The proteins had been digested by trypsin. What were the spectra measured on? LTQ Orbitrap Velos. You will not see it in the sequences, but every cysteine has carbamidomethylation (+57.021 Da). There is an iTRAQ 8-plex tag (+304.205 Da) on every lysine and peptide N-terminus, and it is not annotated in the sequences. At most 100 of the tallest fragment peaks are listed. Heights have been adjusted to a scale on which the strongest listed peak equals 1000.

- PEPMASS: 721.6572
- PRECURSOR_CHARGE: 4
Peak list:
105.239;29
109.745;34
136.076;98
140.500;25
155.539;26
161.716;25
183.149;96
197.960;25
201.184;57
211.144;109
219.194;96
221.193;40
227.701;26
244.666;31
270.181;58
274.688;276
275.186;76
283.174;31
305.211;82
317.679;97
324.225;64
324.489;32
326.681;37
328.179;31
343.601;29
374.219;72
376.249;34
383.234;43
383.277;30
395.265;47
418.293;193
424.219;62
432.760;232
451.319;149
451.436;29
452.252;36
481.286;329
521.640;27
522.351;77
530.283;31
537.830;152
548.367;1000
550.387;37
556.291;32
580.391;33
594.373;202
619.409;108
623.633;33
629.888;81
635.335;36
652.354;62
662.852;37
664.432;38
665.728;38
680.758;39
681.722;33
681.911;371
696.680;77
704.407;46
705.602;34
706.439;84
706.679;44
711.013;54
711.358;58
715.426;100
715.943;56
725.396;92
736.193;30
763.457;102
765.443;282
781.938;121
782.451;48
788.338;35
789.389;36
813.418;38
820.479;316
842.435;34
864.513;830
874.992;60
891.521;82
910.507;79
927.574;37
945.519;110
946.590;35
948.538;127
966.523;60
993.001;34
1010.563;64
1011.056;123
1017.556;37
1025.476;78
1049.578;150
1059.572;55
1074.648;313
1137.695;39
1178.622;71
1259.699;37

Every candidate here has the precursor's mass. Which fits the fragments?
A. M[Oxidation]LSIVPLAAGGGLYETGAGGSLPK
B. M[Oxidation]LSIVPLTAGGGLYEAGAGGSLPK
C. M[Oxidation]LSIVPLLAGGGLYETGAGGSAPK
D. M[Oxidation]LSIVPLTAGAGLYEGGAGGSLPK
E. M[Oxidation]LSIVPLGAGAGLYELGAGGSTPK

Selected: C, M[Oxidation]LSIVPLLAGGGLYETGAGGSAPK. Matching b and y ions: 9 for A, 9 for B, 18 for C, 9 for D and 9 for E.

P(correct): 0.99
Labelled peaks: immonium Y (136.076) | int PL-CO (183.149) | int PL (211.144) | y2++ (274.688) | intact tag (305.211) | int PLL (324.225) | int PLLA (395.265) | y1+ (451.319) | b1+ (452.252) | y2+ (548.367) | y3+ (619.409) | b3+ (652.354) | y4+ (706.439) | y5+ (763.457) | b4+ (765.443) | y15++ (813.418) | y6+ (820.479) | b5+ (864.513) | y7+ (891.521) | y8+ (948.538) | y19++ (1010.563) | y19++ M+1 (1011.056) | y9+ (1049.578) | b7+ (1074.648) | y10+ (1178.622)